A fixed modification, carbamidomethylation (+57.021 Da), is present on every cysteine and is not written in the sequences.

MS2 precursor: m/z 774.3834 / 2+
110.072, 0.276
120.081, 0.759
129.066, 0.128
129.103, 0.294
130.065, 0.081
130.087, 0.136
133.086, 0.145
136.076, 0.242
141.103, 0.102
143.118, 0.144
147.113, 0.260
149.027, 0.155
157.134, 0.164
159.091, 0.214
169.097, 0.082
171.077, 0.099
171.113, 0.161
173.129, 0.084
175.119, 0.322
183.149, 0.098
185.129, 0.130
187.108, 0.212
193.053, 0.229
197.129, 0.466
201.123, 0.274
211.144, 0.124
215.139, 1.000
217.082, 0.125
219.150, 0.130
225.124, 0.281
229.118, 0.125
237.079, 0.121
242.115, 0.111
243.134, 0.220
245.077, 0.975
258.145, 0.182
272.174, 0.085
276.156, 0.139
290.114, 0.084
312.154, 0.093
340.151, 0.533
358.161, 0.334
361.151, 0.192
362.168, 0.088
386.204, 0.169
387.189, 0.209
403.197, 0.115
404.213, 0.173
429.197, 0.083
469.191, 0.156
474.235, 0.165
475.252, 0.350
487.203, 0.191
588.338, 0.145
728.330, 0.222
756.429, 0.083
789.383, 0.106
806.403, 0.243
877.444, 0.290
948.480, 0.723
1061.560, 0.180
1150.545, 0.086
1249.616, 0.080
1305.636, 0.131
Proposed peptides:
1. EIDEIAAW[Dioxidation]LAQEK (confidence 0.90)
PTMs: dioxidation on W8
Molecular formula: C68H106N16O25
Calculated monoisotopic mass: 1546.7515 Da
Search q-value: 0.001
Ions assigned:
| m/z | ion |
|---|---|
| 215.14 | a2 |
| 245.08 | internal DE |
| 948.48 | y8 |
| 340.15 | b3-18 |
| 475.25 | y4 |
| 358.16 | b3 |
| 129.10 | y1-18 |
| 877.44 | y7 |
| 225.12 | b2-18 |
| 201.12 | internal ID-28 |
| 147.11 | y1 |
| 806.40 | y6 |
| 243.13 | b2 |
| 159.09 | immonium W |
| 387.19 | y3-17 |
| 361.15 | internal AAW[Dioxidation] |
| 487.20 | b4 |
| 258.15 | y2-18 |
| 1061.56 | y9 |
| 404.21 | y3 |
| 386.20 | y3-18 |
| 474.24 | internal IAAW[Dioxidation] |
| 157.13 | internal IA-28 |
| 469.19 | b4-18 |
| 588.34 | y5 |
| 276.16 | y2 |
| 130.09 | y1-17 |
| 1305.64 | y11 |
| 185.13 | internal IA |
| 229.12 | internal ID |
| 217.08 | internal DE-28 |
| 403.20 | internal AW[Dioxidation]L |
| 789.38 | y6-17 |
| 290.11 | internal AW[Dioxidation] |
| 429.20 | internal DEIA |

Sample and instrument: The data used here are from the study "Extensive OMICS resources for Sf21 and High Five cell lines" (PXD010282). Species listed for the study: Spodoptera frugiperda and Trichoplusia ni. Sample details: strain: Sf21; material: cells; extract: tryptic peptides, high pH reversed-phase prefractionated; method: MaxQuant Andromeda peak list, HCD FTMS. Digestion: trypsin. Fragments with a clear isotope pattern were recalculated as singly charged ions.